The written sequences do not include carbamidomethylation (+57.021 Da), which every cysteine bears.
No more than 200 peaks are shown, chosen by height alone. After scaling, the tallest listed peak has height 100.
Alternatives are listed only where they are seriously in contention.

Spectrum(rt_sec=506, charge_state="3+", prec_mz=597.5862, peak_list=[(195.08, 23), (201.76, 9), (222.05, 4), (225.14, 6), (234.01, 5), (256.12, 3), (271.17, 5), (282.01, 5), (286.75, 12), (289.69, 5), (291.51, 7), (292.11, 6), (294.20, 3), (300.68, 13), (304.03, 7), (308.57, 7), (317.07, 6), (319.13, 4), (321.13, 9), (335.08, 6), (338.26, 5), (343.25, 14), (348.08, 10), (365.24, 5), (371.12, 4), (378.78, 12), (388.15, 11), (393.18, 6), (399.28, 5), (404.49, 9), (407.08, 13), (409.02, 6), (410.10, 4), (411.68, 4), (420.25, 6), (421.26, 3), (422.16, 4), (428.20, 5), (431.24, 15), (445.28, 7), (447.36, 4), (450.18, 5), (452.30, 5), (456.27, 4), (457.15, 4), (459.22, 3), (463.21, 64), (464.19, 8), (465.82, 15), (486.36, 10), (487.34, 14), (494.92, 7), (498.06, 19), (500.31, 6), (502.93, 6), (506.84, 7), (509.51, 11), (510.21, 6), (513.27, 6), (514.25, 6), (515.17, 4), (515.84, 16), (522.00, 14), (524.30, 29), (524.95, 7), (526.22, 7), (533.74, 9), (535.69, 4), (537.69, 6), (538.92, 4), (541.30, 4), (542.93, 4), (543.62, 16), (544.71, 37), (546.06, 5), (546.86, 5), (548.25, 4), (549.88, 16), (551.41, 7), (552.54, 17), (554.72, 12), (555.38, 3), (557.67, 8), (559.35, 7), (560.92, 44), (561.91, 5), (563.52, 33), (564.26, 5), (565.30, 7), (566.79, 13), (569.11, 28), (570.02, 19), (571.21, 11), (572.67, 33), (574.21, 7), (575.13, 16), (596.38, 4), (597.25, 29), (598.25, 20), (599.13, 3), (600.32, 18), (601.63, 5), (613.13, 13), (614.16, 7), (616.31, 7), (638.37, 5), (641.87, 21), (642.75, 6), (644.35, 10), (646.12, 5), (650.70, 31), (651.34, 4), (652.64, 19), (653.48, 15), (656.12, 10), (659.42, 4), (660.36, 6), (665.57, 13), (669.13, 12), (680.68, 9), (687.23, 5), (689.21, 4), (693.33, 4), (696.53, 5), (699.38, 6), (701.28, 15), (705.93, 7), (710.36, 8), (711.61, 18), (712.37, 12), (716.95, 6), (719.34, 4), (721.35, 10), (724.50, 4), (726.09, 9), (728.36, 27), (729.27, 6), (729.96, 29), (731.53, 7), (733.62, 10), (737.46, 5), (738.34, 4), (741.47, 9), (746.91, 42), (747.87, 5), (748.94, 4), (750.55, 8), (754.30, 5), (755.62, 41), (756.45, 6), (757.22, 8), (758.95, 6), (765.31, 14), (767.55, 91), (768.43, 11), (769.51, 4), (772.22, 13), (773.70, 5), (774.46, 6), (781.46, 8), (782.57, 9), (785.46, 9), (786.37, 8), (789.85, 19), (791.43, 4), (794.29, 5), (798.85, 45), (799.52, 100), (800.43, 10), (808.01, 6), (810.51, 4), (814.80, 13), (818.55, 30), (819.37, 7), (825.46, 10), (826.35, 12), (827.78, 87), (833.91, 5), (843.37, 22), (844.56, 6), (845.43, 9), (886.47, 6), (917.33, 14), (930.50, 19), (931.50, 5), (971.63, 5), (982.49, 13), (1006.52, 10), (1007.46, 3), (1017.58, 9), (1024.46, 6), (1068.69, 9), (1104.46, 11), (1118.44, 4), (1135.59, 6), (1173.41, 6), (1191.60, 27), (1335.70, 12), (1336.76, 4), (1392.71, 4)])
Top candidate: no peptide assigned

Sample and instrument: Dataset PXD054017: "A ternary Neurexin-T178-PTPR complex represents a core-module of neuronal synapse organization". Species in the dataset: Mus musculus and Rattus norvegicus. Experimental condition: material: brain membrane fraction; genotype: HA-CBLN1 knock-in; treatment: affinity purification with anti-HA-CBLN1; method: Orbitrap Elite, CID top10. The proteins were cleaved with trypsin. Fragment masses are of low resolution, good to about 0.5 m/z.